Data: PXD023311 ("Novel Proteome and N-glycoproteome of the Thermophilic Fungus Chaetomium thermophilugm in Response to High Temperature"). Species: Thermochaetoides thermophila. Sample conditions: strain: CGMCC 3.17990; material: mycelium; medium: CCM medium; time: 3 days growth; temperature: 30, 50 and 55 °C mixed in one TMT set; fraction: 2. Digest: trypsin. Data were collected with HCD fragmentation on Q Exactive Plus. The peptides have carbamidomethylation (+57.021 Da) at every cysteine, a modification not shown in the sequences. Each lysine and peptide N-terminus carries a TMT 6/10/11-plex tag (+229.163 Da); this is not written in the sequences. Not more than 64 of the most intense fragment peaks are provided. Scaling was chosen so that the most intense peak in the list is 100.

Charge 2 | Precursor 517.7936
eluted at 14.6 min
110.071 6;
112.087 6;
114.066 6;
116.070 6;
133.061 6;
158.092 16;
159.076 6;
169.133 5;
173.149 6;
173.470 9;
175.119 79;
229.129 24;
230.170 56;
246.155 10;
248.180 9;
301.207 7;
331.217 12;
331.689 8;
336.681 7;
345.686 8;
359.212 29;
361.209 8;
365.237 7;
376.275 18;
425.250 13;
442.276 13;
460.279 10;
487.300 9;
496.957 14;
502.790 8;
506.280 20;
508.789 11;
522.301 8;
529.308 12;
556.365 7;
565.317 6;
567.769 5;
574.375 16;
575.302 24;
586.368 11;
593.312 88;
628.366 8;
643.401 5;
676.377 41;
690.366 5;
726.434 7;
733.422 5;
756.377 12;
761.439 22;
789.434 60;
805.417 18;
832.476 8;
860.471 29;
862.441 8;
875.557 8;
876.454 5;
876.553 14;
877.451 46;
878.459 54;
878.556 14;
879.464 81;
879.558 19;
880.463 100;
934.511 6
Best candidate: EFSPVAR (0.99)
Modifications: only the fixed ones
Explained intensity: 49%
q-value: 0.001
Protein match: GST N-terminal domain-containing protein (CTHT_0061770, G0SFE6)
Position in protein: 383-389
Order not fixed by the main ion series: none
Matched peaks: 175.119 y1, 246.155 y2, 442.276 y4, 529.308 y5, 676.377 y6, 359.212 b1, 506.280 b2, 593.312 b3, 690.366 b4, 789.434 b5, 860.471 b6, 158.092 y1-NH3, 229.129 y2-NH3, 425.250 y4-NH3, 575.302 b3-H2O, 331.217 a1, 565.317 a3, 761.439 a5, 832.476 a6, 508.789 precursor-H2O(2+), 112.087 imm. R-NH3, 230.170 intact tag